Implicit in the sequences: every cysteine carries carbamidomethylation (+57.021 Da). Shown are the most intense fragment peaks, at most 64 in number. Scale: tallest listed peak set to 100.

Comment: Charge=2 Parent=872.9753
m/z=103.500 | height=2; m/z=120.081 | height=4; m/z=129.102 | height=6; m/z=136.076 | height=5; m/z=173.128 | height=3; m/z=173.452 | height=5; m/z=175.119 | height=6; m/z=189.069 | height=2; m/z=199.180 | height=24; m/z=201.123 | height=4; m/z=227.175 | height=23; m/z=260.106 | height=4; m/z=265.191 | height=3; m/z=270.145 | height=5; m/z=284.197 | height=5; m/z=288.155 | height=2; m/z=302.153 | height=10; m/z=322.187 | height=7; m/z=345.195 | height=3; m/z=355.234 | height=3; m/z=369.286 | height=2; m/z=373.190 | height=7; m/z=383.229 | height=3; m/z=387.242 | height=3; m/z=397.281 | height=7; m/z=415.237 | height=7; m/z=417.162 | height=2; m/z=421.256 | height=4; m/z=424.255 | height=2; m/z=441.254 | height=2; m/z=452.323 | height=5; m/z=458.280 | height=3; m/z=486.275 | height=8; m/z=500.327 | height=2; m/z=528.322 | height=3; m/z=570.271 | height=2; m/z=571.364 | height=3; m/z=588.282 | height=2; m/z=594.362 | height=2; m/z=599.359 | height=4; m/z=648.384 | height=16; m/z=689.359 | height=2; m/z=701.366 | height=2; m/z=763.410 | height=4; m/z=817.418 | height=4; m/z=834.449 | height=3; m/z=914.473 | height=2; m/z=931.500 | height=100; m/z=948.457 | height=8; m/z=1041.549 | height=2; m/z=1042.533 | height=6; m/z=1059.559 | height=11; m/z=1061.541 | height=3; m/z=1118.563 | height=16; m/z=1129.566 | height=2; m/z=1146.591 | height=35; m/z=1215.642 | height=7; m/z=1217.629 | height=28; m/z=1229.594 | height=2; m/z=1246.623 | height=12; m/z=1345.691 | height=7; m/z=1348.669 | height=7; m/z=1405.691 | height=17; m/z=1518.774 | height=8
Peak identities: 175.119: y1+ +R, 322.187: y2+ +F, 421.256: y3+ +V, 648.384: y5+ +NL, 763.410: y6+ +D, 834.449: y7+ +A, 931.500: y8+ +P, 1059.559: y9+ +Q, 1146.591: y10+ +S, 1217.629: y11+ +A, 1348.669: y12+ +M, 1405.691: y13+ +G, 1518.774: y14+ +L, 227.175: b2+ +LI, 397.281: b4+ +LG, 528.322: b5+ +M, 599.359: b6+ +A, 817.418: y7-NH3+, 914.473: y8-NH3+, 1041.549: y9-H2O+, 1042.533: y9-NH3+, 1129.566: y10-NH3+, 199.180: a2+, 369.286: a4+, 500.327: a5+, 571.364: a6+, 189.069: internal-GM, 260.106: internal-GMA, 284.197: internal-ILG, 302.153: internal-LGM, 373.190: internal-LGMA, 415.237: internal-ILGM, 120.081: immonium F
Possible identities:
1. LILGMASQPADNLVFR [very strong]
Elemental formula: C78H129N21O22S
Calculated monoisotopic mass: 1743.9342 Da
Precursor mass error: +1.1 ppm
Explained intensity: 73%
Protein: DUF3373 domain-containing protein (SMUL_3260, A0AA86ARK4)
Residues: 98-113
Taxon: Sulfurospirillum multivorans
Residues whose order the peaks leave open: N12-L13

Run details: Species listed for the study: Sulfurospirillum multivorans and Sulfurospirillum cavolei NBRC 109482. Proteomics of Sulfurospirillum multivorans and Sulfurospirillum cavolei to study fermentative hydrogen production. Cells were grown on pyruvate alone (fermentation) or pyruvate with fumarate as electron acceptor (respiration), and their proteomes were compared to identify the hydrogenase and enzymes involved in fermentation. The sample: material: cells; extract: crude extract, short SDS gel cleanup. The enzyme used for digestion was trypsin. These are HCD spectra acquired on Orbitrap Fusion.